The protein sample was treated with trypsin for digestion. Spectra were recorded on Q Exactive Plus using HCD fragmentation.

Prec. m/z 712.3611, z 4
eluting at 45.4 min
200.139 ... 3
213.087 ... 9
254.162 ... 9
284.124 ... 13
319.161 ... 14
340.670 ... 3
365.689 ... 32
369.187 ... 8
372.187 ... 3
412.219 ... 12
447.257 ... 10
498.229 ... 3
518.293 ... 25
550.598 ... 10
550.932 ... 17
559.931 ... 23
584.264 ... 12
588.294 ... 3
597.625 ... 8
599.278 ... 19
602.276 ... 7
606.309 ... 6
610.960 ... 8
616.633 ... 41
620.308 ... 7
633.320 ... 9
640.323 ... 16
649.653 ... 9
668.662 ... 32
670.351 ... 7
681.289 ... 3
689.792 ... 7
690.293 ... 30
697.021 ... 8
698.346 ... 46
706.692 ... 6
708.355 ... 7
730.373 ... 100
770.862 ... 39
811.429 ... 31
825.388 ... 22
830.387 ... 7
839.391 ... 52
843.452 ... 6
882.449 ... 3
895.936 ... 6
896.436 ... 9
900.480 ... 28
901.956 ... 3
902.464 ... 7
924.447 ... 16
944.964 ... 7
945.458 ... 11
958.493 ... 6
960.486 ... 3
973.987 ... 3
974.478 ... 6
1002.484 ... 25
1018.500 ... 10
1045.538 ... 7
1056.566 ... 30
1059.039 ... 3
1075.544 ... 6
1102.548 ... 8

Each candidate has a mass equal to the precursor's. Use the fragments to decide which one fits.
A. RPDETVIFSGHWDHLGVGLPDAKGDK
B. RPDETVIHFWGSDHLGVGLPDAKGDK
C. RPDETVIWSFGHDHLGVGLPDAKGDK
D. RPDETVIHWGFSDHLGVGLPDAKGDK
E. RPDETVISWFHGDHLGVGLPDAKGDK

It is A, RPDETVIFSGHWDHLGVGLPDAKGDK.

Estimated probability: 99%
Annotated peaks:
y(3) 319.161
y(4) 447.257
y(5) 518.293
y(6) 633.320
y(7) 730.373
y(7)^2 365.689
y(8) 843.452
y(9) 900.480
y(11) 1056.566
y(18)^2 944.964
y(19)^2 1018.500
b(2) 254.162
b(3) 369.187
b(4) 498.229
b(5) 599.278
b(6) 698.346
b(7) 811.429
b(8) 958.493
b(9) 1045.538
b(10) 1102.548
b(11)^2 620.308
b(13)^2 770.862
b(14)^2 839.391
b(14)^3 559.931
b(15)^2 895.936
b(15)^3 597.625
b(16)^2 924.447
b(16)^3 616.633
b(17)^2 973.987
b(17)^3 649.653
b(18)^2 1002.484
b(18)^3 668.662
b(19)^2 1059.039
b(6)-H2O^2 340.670
b(14)-H2O^2 830.387
a(6) 670.351
int AK 200.139
int PD 213.087
int PDA 284.124
int DAKG 372.187
int PDAK 412.219
int PDAKGD 584.264
b(15)^2+i 896.436
y(18)^2+i 945.458